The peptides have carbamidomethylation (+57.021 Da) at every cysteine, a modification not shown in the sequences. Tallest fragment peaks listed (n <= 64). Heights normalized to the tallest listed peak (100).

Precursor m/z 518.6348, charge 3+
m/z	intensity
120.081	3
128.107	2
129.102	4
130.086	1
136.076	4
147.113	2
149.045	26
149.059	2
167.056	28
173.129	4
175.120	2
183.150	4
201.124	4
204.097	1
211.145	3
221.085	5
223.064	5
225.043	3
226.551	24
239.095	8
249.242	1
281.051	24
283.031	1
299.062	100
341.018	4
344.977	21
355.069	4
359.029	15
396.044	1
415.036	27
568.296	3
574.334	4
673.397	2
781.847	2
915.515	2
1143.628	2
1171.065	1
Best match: VTPIIDELVANNKK (prob. 0.90)
Modified residues: none; Calculated mass: 1552.8825 Da; Precursor mass error: +0.1 ppm; Bond coverage: 6 of 13; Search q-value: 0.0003; Order not shown by the fragments: V1-T2, P3-I4, I5-D6, E7-L8, A10-K13
Peaks accounted for:
120.081	3	unknown
128.107	2	unknown
129.102	4	y1-H2O
130.086	1	y1-NH3
136.076	4	unknown
147.113	2	y1
149.045	26	unknown
149.059	2	unknown
167.056	28	unknown
173.129	4	a2
175.120	2	unknown
183.150	4	unknown
201.124	4	b2
204.097	1	unknown
211.145	3	unknown
221.085	5	unknown
223.064	5	unknown
225.043	3	unknown
226.551	24	unknown
239.095	8	unknown
249.242	1	unknown
281.051	24	unknown
283.031	1	unknown
299.062	100	unknown
341.018	4	unknown
344.977	21	unknown
355.069	4	unknown
359.029	15	unknown
396.044	1	unknown
415.036	27	unknown
568.296	3	unknown
574.334	4	y5
673.397	2	y6
781.847	2	unknown
915.515	2	y8
1143.628	2	y10
1171.065	1	unknown

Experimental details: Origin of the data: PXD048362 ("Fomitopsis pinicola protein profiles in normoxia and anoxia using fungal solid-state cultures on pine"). Organism: Fomitopsis pinicola. The peptides come from proteins digested with trypsin. MS used: Orbitrap Exploris 480.